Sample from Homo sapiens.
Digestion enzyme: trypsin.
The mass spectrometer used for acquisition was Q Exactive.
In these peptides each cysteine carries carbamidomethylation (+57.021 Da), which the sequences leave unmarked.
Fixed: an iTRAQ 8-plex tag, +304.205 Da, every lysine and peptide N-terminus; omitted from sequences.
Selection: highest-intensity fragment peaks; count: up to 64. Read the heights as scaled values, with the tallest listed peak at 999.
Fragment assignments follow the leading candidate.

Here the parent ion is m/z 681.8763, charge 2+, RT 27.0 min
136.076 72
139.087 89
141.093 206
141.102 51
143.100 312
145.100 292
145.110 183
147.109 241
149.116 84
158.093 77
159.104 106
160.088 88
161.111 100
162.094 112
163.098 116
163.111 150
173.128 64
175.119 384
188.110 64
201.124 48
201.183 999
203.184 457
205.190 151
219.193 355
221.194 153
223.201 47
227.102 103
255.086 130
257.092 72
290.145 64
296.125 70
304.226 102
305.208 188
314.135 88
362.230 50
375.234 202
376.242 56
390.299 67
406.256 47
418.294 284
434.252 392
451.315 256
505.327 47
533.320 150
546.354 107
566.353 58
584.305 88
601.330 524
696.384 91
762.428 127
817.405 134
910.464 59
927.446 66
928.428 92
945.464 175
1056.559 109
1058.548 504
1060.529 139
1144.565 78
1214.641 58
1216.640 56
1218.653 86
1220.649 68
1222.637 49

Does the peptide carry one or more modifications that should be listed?
No, there is none to report.

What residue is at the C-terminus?
R, that is, arginine.

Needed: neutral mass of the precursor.
From (m/z − 1.00728) × 2 we get 1361.738 Da.

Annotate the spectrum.
175.12 -> y1, 375.23 -> y3, 601.33 -> y5, 817.41 -> y7, 945.46 -> y8, 418.29 -> b1, 546.35 -> b2, 762.43 -> b4, 158.09 -> y1-NH3, 584.31 -> y5-NH3, 927.45 -> y8-H2O, 928.43 -> y8-NH3, 390.30 -> a1, 296.13 -> int SEP-H2O, 314.14 -> int SEP

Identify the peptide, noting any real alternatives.
  LQSEPESIR	very strong, 99%

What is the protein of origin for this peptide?
Clathrin light chain A (CLTA, P09496), residues 103 to 111.

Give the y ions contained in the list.
y1, y3, y5, y7 and y8.